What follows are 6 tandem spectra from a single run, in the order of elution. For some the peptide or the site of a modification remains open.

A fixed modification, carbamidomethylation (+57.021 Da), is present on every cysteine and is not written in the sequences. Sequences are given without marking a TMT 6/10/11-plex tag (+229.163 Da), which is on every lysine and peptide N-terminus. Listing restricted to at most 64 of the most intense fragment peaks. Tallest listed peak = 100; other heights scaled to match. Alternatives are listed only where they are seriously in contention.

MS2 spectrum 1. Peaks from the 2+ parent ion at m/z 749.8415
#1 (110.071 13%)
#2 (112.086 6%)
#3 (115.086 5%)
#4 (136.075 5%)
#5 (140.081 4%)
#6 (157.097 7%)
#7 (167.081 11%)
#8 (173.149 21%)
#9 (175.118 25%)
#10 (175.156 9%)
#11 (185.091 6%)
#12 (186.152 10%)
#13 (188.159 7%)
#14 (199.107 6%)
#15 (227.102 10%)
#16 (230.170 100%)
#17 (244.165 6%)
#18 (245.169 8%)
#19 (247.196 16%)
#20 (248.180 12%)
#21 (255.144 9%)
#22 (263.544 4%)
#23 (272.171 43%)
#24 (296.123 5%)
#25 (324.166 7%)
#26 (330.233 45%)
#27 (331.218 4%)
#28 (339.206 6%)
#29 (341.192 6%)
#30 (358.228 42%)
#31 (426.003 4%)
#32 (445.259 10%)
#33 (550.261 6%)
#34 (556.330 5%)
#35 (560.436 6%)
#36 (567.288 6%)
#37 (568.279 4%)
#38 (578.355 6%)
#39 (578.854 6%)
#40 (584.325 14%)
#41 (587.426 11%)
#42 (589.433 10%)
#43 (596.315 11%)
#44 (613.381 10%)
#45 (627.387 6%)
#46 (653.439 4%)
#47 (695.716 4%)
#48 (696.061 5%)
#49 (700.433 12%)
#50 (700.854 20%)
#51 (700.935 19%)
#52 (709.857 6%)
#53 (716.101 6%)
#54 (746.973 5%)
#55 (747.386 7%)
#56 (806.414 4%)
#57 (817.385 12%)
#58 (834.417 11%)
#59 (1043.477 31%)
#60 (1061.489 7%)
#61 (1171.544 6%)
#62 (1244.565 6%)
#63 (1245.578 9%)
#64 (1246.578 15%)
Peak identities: {"immonium R-NH3": 112.09, "immonium Y": 136.08, "y(1)": 175.12, "whole tag": 230.17, "y(2)-NH3": 255.14, "y(2)": 272.17, "a(1)": 330.23, "y(3)-H3PO4": 341.19, "b(1)": 358.23, "a(3)": 556.33, "b(3)": 584.33, "precursor-H3PO4++": 700.85, "b(4)": 747.39, "b(5)-NH3": 817.39, "b(5)": 834.42, "b(7)-NH3": 1043.48}
Possible sequences:
  QPEYSPES[Phospho]PR: 99%

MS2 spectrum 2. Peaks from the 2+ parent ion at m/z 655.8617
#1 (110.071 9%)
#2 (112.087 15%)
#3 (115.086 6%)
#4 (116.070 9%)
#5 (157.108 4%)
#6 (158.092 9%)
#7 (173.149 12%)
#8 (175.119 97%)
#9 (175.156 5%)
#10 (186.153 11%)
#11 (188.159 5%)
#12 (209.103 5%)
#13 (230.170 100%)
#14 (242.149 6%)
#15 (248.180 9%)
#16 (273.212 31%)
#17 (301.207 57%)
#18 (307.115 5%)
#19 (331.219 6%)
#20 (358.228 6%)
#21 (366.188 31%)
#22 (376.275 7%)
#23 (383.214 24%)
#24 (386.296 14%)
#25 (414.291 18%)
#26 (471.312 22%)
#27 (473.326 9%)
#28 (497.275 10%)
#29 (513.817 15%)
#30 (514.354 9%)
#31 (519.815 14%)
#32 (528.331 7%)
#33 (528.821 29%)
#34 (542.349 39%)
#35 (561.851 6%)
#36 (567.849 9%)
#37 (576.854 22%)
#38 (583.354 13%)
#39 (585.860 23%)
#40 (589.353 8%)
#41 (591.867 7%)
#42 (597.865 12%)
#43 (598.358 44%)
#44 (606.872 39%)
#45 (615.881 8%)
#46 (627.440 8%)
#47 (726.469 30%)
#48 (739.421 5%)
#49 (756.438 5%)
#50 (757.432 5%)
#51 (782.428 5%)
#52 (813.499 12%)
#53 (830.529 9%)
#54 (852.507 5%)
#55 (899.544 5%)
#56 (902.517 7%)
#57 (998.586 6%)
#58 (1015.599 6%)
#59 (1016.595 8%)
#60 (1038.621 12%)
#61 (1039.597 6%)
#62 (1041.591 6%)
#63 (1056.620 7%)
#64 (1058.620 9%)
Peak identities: {"immonium R-NH3": 112.09, "y(1)-H2O": 157.11, "y(1)-NH3": 158.09, "y(1)": 175.12, "whole tag": 230.17, "int IGA": 242.15, "a(1)": 273.21, "b(1)": 301.21, "y(2)": 331.22, "a(2)": 386.30, "b(2)": 414.29, "b(3)": 471.31, "a(4)": 514.35, "b(9)-H3PO4++": 519.82, "b(4)": 542.35, "precursor-H3PO4++": 606.87, "b(6)": 726.47, "b(7)": 813.50, "b(9)-H3PO4": 1038.62}
Possible sequences:
  AIGALASS[Phospho]RR: 95%

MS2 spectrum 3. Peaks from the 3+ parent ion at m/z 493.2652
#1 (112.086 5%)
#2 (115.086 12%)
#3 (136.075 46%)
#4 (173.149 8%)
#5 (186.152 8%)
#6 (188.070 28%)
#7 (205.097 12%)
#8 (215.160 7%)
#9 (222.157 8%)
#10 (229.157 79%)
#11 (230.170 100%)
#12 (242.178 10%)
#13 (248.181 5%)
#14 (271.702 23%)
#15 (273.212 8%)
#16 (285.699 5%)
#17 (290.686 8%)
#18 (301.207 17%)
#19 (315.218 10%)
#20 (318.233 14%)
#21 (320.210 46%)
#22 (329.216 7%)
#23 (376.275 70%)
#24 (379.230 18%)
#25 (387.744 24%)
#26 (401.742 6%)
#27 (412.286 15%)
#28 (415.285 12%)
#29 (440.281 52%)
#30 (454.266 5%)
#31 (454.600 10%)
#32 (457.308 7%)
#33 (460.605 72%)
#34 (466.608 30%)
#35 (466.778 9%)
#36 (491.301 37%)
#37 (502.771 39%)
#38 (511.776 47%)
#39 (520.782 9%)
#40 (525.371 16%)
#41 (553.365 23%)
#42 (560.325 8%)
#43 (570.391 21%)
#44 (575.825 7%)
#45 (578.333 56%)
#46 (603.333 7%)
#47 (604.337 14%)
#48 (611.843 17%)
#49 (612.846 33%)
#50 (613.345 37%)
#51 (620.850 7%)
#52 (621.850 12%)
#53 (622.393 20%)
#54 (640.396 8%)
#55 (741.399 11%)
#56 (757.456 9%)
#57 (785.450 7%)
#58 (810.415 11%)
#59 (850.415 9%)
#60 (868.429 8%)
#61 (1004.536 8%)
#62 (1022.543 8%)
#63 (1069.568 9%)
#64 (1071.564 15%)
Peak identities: {"immonium R-NH3": 112.09, "immonium Y": 136.08, "b(2)++": 229.16, "whole tag": 230.17, "a(1)": 273.21, "b(3)++": 285.70, "b(1)": 301.21, "b(4)-H3PO4++": 320.21, "y(1)": 376.28, "b(5)-H3PO4++": 401.74, "b(2)-NH3": 440.28, "b(2)": 457.31, "precursor-H3PO4+++": 460.61, "y(2)": 491.30, "b(7)-H3PO4++": 502.77, "b(3)-NH3": 553.37, "y(3)-H2O": 560.33, "b(3)": 570.39, "y(3)": 578.33, "y(4)": 741.40, "y(5)-H3PO4": 810.42, "b(7)-H3PO4": 1004.54}
Possible sequences:
  ARLS[Phospho]YSDK: 99%

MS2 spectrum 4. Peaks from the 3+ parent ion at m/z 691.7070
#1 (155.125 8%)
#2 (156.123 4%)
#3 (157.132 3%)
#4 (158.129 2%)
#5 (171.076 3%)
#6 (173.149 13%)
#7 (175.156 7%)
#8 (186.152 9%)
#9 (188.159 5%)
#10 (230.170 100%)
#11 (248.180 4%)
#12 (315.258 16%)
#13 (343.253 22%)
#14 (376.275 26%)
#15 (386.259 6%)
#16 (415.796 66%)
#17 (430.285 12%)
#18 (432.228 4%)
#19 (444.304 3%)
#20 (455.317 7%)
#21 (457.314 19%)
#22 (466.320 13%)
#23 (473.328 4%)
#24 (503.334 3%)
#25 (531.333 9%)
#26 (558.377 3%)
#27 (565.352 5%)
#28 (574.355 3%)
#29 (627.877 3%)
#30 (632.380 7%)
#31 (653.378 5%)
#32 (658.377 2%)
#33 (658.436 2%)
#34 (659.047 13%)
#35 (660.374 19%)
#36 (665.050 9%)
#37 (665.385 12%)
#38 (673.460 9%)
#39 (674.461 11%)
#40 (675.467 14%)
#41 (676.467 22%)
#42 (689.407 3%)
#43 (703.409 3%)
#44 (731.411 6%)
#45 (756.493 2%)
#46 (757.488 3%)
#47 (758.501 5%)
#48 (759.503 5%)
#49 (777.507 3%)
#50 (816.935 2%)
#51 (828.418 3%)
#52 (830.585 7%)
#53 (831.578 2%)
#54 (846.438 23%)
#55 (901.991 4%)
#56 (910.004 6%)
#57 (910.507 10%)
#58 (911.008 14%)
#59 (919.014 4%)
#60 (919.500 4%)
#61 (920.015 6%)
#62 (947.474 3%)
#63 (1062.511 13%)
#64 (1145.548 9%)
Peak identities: {"whole tag": 230.17, "a(1)": 315.26, "b(1)": 343.25, "y(1)": 376.28, "y(3)++": 415.80, "b(2)": 430.29, "int PK": 455.32, "y(4)-H3PO4++": 457.31, "a(3)": 503.33, "b(3)": 531.33, "y(6)-H3PO4++": 565.35, "a(4)": 632.38, "y(8)-H3PO4++": 658.38, "precursor-H3PO4+++": 659.05, "b(4)": 660.37, "b(5)": 731.41, "y(3)": 830.59, "b(6)": 846.44, "b(8)": 1062.51, "b(9)-H3PO4": 1145.55}
Possible sequences:
  LSTEADTDT[Phospho]PKK: 98%

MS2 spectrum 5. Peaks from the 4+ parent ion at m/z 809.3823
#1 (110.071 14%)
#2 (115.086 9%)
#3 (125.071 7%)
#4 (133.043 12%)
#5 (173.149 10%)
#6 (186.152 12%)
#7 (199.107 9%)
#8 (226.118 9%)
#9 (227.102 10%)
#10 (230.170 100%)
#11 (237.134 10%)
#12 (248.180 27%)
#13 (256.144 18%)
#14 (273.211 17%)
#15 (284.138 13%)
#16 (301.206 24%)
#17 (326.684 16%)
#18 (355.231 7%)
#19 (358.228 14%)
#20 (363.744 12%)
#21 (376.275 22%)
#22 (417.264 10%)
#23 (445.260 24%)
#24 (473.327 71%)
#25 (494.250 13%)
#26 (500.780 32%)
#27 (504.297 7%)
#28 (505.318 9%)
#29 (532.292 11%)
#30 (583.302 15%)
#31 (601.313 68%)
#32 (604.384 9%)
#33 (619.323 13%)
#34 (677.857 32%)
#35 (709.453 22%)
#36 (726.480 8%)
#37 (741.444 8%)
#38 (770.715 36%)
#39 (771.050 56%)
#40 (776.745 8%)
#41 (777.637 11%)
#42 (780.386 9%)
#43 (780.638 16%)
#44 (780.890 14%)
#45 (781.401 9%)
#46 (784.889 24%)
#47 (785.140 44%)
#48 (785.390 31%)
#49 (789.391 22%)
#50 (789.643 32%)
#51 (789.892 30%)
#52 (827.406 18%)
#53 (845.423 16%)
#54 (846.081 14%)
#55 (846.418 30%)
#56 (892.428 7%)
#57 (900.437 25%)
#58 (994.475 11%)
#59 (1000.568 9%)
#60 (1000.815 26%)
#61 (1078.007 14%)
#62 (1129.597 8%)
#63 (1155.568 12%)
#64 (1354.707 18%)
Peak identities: {"immonium C(cam)": 133.04, "int TP": 199.11, "int PQ": 226.12, "int PE": 227.10, "whole tag": 230.17, "int PW-CO": 256.14, "a(1)": 273.21, "int PW": 284.14, "b(1)": 301.21, "y(4)-NH3++": 355.23, "b(2)": 358.23, "y(4)++": 363.74, "y(1)": 376.28, "a(3)": 417.26, "b(3)": 445.26, "y(2)": 473.33, "y(7)++": 500.78, "a(4)": 504.30, "b(4)": 532.29, "b(5)-H3PO4": 601.31, "y(10)++": 677.86, "y(4)-NH3": 709.45, "y(4)": 726.48, "y(18)+++": 770.72, "y(18)+++ isotope": 771.05, "precursor-H3PO4++++": 784.89, "precursor-H3PO4++++ isotope": 785.14, "precursor-H3PO4++++ 2nd isotope": 785.39, "b(7)-H3PO4": 827.41, "y(20)+++": 846.08, "y(20)+++ isotope": 846.42, "y(14)++": 900.44, "y(8)": 1129.60, "y(18)++": 1155.57, "y(10)": 1354.71}
Possible sequences:
  AGSSS[Phospho]PEPWARPSCTPQEGGCPRPK: 65%
  AGSSSPEPWARPSCT[Phospho]PQEGGCPRPK: 25%
  AGSSSPEPWARPS[Phospho]CTPQEGGCPRPK: 5%

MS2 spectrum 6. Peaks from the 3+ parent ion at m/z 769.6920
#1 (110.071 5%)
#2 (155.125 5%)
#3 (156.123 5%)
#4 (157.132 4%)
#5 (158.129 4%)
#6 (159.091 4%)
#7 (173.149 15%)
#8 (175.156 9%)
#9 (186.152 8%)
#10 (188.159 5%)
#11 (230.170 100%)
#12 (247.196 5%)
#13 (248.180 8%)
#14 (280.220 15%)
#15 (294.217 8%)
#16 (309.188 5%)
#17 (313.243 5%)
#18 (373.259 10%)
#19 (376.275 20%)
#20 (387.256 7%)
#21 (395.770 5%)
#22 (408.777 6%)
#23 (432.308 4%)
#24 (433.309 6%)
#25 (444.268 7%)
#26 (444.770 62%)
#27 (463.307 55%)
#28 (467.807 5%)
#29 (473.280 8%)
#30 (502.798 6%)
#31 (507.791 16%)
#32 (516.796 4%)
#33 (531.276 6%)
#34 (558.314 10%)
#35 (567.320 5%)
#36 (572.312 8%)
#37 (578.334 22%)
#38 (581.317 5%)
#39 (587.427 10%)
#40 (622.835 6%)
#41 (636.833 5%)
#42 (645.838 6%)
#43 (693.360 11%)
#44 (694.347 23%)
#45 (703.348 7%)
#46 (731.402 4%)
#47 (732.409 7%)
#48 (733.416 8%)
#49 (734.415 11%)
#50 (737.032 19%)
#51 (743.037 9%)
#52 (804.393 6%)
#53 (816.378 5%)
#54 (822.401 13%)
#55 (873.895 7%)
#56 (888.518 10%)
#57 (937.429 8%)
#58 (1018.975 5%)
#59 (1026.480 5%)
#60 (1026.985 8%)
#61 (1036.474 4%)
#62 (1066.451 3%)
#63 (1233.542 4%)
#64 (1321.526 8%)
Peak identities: {"whole tag": 230.17, "b(1)++": 294.22, "y(1)": 376.28, "y(2)": 463.31, "y(3)": 578.33, "b(1)": 587.43, "precursor-H3PO4+++": 737.03, "b(8)-H3PO4++": 816.38, "b(9)-H3PO4++": 873.90}
Possible sequences:
  KYDY[Phospho]YYNT[Phospho]DSK: 35%
  KYDYY[Phospho]YNT[Phospho]DSK: 20%
  KYDYYY[Phospho]NT[Phospho]DSK: 15%
  KY[Phospho]DYYYNT[Phospho]DSK: 10%
  other: 20%

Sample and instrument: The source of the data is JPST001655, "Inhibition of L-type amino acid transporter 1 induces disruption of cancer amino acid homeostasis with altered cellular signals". Sample from Homo sapiens. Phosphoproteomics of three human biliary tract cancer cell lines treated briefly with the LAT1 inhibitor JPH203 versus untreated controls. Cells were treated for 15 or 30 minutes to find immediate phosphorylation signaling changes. Tryptic phosphopeptides enriched by Fe(III)-IMAC, TMT 10-plex labeled, mixed, high pH C18 fractionated; nano LC-MS/MS on Q Exactive, MS2-based TMT quantitation. Digestion: trypsin. The mass spectrometer was Q Exactive.